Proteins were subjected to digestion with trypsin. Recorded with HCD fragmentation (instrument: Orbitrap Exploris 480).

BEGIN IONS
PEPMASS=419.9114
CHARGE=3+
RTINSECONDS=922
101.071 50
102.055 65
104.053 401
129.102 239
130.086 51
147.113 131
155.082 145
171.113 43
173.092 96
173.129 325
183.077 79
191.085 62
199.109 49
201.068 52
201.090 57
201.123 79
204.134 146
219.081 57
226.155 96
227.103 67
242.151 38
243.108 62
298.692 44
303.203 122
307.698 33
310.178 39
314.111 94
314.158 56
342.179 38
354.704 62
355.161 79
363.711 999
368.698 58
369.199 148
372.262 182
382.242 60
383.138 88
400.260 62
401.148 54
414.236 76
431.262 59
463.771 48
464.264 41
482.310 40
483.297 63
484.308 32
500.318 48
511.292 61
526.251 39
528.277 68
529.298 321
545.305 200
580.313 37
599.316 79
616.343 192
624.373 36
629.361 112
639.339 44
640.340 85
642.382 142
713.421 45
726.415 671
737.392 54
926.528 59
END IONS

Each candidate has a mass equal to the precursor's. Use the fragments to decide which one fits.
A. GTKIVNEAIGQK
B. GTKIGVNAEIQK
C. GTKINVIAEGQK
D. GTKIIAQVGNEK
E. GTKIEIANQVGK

Answer: E
Matching b and y ions: 4 for A, 2 for B, 4 for C, 2 for D and 11 for E.

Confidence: near certain, 99%
Explained peaks:
- Q immonium, 101.071
- E immonium, 102.055
- y1-H2O, 129.102
- y1-NH3, 130.086
- y1, 147.113
- y2, 204.134
- y3, 303.203
- internal NQV, 342.179
- b4-H2O, 382.242
- b4, 400.260
- b8++, 414.236
- y4, 431.262
- b5-H2O, 511.292
- y5-NH3, 528.277
- b5, 529.298
- y5, 545.305
- y6-NH3, 599.316
- y6, 616.343
- b6-H2O, 624.373
- b6, 642.382
- b7, 713.421
Probable second peptide in the scan: EAMSLPEQPKK (3+, m/z 419.89): y3 372.262, y4 500.318, y5 629.361, y6 726.415, y8 926.528